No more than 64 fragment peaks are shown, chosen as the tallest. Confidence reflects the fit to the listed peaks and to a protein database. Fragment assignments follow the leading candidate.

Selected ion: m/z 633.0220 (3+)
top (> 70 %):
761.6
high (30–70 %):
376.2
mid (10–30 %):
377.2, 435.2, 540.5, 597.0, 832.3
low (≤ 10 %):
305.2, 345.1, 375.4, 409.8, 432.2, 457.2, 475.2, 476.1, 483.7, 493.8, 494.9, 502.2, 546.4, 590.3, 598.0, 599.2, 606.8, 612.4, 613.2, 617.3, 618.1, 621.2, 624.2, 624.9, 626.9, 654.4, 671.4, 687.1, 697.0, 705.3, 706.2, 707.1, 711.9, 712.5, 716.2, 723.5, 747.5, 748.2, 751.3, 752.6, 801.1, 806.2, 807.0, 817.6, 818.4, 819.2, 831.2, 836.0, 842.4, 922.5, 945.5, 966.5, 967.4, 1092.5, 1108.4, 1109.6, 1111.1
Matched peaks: 376.2 y1, 377.2 y1 isotope, 475.2 y2, 476.1 y2 isotope, 483.7 b6^2, 540.5 b7^2, 590.3 y3, 597.0 b8^2, 705.3 y4, 706.2 y4 isotope, 711.9 b10^2, 761.6 b11^2
Peptide: [TMT6plex]-TQFTVC[Carbamidomethyl]ILDDVK[TMT6plex] (confidence 99%)
Error: +0.5 ppm; Explained intensity: 59%; Bond coverage: 6 of 11; Taxon: Mus musculus; Neutral mass: 1896.044 Da; Stretches of unproven order: T1-C6

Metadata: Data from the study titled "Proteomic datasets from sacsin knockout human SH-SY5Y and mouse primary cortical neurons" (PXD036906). This sample is of Mus musculus origin. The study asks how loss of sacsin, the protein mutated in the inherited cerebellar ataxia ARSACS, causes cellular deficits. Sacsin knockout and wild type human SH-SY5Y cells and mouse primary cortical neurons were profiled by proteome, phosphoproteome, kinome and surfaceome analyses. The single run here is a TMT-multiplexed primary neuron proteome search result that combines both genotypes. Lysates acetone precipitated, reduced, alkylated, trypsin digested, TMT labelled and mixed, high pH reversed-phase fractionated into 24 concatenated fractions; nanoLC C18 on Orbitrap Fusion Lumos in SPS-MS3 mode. enzyme=trypsin. Acquired with CID fragmentation. The fragment scans are low resolution (about ±0.5 m/z).